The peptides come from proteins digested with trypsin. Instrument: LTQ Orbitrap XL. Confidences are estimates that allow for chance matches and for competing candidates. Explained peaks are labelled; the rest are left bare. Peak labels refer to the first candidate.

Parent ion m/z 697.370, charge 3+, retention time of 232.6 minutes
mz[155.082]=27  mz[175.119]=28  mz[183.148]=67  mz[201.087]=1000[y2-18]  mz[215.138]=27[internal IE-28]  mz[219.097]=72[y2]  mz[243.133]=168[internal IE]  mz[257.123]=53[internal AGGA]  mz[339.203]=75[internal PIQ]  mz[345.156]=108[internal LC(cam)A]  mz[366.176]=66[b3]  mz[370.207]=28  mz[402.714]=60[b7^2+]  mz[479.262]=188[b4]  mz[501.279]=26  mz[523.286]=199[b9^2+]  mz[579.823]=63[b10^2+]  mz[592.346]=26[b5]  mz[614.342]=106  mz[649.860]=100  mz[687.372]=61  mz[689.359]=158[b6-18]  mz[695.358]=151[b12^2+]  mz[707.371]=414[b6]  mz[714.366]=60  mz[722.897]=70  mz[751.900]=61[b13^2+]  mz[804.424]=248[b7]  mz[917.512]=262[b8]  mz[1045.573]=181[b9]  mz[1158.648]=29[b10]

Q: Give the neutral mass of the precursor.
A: In daltons, 2089.088, from (m/z − 1.00728) × 3.

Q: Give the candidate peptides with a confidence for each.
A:
* EVHILDPIQLC(cam)ALAGGAIEA (prob. 0.99)